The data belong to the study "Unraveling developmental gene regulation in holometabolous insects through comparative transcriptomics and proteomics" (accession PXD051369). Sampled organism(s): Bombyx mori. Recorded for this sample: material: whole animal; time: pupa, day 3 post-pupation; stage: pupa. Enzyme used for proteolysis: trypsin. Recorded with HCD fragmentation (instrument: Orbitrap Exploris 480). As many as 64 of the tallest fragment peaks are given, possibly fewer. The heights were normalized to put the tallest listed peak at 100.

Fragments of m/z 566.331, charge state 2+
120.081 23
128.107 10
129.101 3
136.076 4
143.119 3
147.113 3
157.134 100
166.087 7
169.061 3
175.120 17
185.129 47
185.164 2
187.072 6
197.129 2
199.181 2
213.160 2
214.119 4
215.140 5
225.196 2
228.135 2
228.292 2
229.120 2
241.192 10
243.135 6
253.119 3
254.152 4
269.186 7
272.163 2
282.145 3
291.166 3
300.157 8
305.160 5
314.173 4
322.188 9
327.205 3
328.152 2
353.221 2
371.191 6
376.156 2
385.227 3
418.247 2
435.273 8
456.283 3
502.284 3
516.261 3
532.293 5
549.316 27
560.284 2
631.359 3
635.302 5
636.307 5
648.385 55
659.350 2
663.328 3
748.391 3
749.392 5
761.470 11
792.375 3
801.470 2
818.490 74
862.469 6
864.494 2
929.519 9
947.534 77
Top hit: ALEGIVNLFR
Match confidence: 0.99
Theoretical neutral mass: 1130.6448 Da | Share of listed intensity explained: 81% | Bonds covered: 8 of 9 | Precursor neutral mass: 1130.647 Da | Order not fixed by the main ion series: A1-L2
Fragment matches:
y1	175.120
y2	322.188
y3	435.273
y4	549.316
y5	648.385
y6	761.470
y7	818.490
y8	947.534
b2	185.129
b3	314.173
b4	371.191
y2-17	305.160
y3-17	418.247
y4-17	532.293
y5-17	631.359
y7-17	801.470
y8-18	929.519
a2	157.134
int(EG-18)	169.061
int(IV-28)	185.164
int(EG)	187.072
int(IV)	213.160
int(VN)	214.119
int(LE-28)	215.140
int(NL)	228.135
int(LE)	243.135
int(LEG-18)	282.145
int(LEG)	300.157
int(IVN)	327.205
immonium F	120.081